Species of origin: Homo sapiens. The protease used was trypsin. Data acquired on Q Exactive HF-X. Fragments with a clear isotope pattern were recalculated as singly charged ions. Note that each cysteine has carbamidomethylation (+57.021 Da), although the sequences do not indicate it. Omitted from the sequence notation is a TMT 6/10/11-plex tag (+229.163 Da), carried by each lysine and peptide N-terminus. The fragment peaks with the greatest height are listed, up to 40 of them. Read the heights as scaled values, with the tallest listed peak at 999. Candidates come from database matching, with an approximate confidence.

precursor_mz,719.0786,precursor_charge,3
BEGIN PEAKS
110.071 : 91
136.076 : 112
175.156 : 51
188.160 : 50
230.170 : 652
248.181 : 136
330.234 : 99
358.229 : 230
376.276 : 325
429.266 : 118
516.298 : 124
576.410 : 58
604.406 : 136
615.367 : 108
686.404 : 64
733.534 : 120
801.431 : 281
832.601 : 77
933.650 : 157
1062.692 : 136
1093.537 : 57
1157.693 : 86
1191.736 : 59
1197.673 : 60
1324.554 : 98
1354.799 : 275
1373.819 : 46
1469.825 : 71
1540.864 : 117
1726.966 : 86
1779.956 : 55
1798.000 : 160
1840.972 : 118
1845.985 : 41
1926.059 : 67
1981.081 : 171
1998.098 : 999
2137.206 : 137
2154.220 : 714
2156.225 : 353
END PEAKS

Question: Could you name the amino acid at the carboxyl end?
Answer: The residue is lysine (K).

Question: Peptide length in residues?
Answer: 13 amino acid residues.

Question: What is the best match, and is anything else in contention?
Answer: {"QASVADYEETVKK": 0.99}

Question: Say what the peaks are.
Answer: 376.276 is y1, 733.534 is y2, 832.601 is y3, 933.650 is y4, 1062.692 is y5, 1191.736 is y6, 1354.799 is y7, 1469.825 is y8, 1540.864 is y9, 1726.966 is y11, 1798.000 is y12, 358.229 is b1, 429.266 is b2, 516.298 is b3, 615.367 is b4, 686.404 is b5, 801.431 is b6, 1093.537 is b8, 1779.956 is b12, 330.234 is a1, 136.076 is immonium Y, 230.170 is tag ion

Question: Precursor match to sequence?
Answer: Error -0.1 ppm vs. calculated m/z 719.0786.

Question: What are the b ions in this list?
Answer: b1, b2, b3, b4, b5, b6, b8 and b12.

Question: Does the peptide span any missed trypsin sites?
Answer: 1 missed: after K12.

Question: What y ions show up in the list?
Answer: y1, y2, y3, y4, y5, y6, y7, y8, y9, y11 and y12.